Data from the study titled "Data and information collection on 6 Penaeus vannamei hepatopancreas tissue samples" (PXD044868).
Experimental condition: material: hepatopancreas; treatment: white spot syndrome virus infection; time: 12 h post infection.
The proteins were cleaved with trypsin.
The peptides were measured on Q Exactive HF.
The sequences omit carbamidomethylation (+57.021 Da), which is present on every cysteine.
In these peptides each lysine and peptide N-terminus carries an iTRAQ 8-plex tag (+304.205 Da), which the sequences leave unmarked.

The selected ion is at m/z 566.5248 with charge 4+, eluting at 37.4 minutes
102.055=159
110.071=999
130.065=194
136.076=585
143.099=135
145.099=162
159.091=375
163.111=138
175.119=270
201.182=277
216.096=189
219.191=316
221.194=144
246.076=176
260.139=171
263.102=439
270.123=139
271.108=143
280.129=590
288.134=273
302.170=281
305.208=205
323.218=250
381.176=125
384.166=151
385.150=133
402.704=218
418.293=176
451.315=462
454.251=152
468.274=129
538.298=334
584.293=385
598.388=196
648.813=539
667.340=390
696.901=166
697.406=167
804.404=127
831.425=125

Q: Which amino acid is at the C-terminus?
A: R (arginine).

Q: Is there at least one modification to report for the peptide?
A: None to report.

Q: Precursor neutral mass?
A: Taking the proton mass 1.00728 off the m/z and then multiplying by 4 gives 2262.070 Da.

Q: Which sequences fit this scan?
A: RMEVSMEEYHEYISR - confident, 99%

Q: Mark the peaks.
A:
110.071  H immonium
136.076  Y immonium
648.813  b_8++
667.340  y_5
584.293  b_7++
538.298  y_4
175.119  y_1
402.704  y_6++
102.055  E immonium
454.251  b_5++
804.404  y_6

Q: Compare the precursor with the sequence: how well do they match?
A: Calculated m/z 566.5252 implies an error of -0.7 ppm.

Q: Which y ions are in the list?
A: y1, y4, y5 and y6.

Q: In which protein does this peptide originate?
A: Laminin subunit beta-1 (C7M84_007646, A0A423TBN1), residues 1608 to 1622.